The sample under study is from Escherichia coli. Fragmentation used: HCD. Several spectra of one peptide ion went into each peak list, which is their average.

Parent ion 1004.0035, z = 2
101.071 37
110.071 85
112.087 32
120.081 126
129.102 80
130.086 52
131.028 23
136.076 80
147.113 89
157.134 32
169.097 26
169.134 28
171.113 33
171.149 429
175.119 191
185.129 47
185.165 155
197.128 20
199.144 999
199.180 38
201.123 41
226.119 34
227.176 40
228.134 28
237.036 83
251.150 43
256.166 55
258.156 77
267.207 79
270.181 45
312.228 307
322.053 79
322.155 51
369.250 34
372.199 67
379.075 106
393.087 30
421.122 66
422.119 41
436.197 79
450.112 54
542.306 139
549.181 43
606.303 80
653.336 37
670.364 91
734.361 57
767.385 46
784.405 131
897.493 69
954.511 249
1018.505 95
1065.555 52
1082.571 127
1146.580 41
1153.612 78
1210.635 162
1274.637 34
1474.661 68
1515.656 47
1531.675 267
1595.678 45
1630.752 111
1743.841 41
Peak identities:
* 199.144 = b2
* 171.149 = a2
* 312.228 = b3
* 954.511 = y9-64
* 175.119 = y1
* 1210.635 = y12-64
* 542.306 = y5-64
* 784.405 = y7-64
* 1082.571 = y10-64
* 1018.505 = y9
* 670.364 = y6-64
* 606.303 = y5
* 436.197 = y3
* 1153.612 = y11-64
* 258.156 = y2-64
* 897.493 = y8-64
* 372.199 = y3-64
* 734.361 = y6
* 322.155 = y2
* 270.181 = internal IVG
* 101.071 = Imm-Q
* 369.250 = internal VIVG
* 1274.637 = y12
* 112.087 = Imm-R-17
Sequence: VVIVGC[Hex]GAQGLNQGLNM[Oxidation]R, 99%
Modifications: a hexose on C6 and oxidation on M17; Calculated mass: 2005.9925 Da; Intensity explained: 59%; Bonds covered: 9 of 17